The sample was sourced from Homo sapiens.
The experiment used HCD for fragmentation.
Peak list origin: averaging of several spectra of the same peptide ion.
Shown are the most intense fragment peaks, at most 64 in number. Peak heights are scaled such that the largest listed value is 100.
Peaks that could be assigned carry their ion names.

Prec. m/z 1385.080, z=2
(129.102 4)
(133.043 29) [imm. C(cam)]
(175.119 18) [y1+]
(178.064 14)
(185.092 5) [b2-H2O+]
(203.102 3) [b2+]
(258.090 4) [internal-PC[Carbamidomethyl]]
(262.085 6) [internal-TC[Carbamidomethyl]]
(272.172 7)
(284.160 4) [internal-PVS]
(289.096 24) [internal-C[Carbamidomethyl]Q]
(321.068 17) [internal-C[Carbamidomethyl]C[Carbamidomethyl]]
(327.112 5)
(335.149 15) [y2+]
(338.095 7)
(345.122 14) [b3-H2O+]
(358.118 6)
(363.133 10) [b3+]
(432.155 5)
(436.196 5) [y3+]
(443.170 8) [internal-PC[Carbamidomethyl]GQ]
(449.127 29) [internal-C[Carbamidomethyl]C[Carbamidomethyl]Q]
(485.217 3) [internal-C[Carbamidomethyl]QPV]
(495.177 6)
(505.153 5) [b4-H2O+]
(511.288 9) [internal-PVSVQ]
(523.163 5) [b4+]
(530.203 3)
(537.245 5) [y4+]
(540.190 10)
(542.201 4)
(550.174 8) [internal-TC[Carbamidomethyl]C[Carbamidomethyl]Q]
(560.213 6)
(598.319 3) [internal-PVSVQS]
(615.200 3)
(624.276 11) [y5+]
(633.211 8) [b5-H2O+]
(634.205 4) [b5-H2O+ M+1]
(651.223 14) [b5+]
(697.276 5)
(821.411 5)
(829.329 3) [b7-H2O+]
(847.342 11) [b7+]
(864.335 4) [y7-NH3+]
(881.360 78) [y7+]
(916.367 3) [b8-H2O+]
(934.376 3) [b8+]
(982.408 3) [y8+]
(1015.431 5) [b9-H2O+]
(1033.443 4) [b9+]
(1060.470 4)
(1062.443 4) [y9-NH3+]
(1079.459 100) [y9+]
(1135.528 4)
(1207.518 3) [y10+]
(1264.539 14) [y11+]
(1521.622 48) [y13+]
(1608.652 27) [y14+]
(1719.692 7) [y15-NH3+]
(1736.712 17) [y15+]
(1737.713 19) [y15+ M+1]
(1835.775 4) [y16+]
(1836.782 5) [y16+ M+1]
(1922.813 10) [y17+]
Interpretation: TTC[Carbamidomethyl]C[Carbamidomethyl]QPVSVQSPC[Carbamidomethyl]GQPTPC[Carbamidomethyl]STTC[Carbamidomethyl]R [secure, 99%]
Formula: C107H177N35O41S5 | Calculated mass: 2768.1445 Da | Cleavages seen: 19 of 23 | From protein: Keratin-associated protein 2-2 (KRTAP2-2, Q9BYT5) | Protein positions: 96-119 | Organism: Homo sapiens | Order not shown by the fragments: P6-V7, P12-C13, P18-C19